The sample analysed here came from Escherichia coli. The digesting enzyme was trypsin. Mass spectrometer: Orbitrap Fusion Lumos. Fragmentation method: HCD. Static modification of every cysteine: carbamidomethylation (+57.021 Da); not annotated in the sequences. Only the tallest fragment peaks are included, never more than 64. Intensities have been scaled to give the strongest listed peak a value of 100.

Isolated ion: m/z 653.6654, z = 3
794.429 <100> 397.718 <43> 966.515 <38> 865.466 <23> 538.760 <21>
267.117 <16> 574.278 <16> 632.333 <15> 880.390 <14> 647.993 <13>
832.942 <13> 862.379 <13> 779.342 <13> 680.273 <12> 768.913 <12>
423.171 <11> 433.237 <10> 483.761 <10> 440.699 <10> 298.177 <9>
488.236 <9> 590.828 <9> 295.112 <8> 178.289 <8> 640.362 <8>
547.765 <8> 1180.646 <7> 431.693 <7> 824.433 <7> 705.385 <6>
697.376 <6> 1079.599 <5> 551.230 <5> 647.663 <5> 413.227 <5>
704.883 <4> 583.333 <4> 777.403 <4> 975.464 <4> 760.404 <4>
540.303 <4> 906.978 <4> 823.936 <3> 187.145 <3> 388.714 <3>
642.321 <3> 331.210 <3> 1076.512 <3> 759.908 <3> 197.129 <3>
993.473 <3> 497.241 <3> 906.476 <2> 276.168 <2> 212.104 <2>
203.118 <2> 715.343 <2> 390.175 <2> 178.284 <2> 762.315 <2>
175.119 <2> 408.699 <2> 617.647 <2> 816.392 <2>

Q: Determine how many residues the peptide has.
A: A total of 17 residues.

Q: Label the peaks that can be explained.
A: 175.119 y1; 276.168 y2; 413.227 y3; 583.333 y5; 697.376 y6; 794.429 y7; 397.718 y7++; 865.466 y8; 433.237 y8++; 966.515 y9; 483.761 y9++; 1079.599 y10; 540.303 y10++; 1180.646 y11; 590.828 y11++; 640.362 y12++; 704.883 y13++; 768.913 y14++; 832.942 y15++; 906.476 y16++; 295.112 b2; 423.171 b3; 551.230 b4; 680.273 b5; 779.342 b6; 880.390 b7; 993.473 b8; 777.403 y7-NH3; 388.714 y7-H2O++; 759.908 y14-H2O++; 760.404 y14-NH3++; 823.936 y15-H2O++; 824.433 y15-NH3++; 715.343 b6-CH4SO; 762.315 b6-NH3; 816.392 b7-CH4SO; 862.379 b7-H2O; 975.464 b8-H2O; 1076.512 b9-H2O; 267.117 a2; 632.333 parent-CH4SO+++; 647.663 parent-H2O+++; 647.993 parent-NH3+++; 212.104 PN internal; 705.385 y13++ iso1; 906.978 y16++ iso1

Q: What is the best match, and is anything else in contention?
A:
* M(+15.99)FQQEVTITAPNGLHTR, very high, 99%

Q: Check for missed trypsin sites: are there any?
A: No site was missed.

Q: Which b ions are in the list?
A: b2, b3, b4, b5, b6, b7 and b8.

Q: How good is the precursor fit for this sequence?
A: Calc. m/z 653.6633, error +3.3 ppm.